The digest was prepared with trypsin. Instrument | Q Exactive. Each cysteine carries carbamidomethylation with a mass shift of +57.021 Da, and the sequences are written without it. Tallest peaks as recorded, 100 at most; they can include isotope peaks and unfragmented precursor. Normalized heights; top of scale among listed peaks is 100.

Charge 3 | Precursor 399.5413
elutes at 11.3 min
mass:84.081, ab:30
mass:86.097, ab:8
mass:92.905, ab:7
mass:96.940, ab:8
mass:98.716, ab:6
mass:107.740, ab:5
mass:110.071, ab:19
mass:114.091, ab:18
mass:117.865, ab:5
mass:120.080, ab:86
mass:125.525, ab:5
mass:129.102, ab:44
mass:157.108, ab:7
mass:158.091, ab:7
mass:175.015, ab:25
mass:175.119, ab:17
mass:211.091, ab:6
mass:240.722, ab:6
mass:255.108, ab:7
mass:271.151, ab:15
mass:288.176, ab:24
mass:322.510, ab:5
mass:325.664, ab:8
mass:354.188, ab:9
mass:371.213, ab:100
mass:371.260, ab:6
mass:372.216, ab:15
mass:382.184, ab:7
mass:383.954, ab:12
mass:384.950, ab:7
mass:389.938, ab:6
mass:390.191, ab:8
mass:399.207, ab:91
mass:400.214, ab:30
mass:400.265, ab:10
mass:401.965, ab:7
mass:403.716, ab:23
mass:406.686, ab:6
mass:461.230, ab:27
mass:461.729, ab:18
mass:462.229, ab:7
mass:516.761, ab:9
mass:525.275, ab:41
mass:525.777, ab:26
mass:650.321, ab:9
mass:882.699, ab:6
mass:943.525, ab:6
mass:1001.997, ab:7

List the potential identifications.
  FKDRPGGYTR [99%]

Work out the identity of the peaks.
84.081 (imm. K-NH3), 120.080 (imm. F), 157.108 (y1-H2O), 158.091 (y1-NH3), 175.119 (y1), 325.664 (y6^2+), 403.716 (y7^2+), 461.230 (b8^2+), 461.729 (b8^2+ 13C), 462.229 (b8^2+ 13C2), 516.761 (y9-NH3^2+), 525.275 (y9^2+), 525.777 (y9^2+ 13C), 650.321 (y6)

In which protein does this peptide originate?
Large ribosomal subunit protein bL17 (rplQ, A0A0K2GAN0), residues 87 to 96.

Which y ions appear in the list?
y1, y6, y7 and y9.

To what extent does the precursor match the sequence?
The computed m/z is 399.5439; the error is therefore -6.5 ppm.

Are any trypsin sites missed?
1, namely after K2.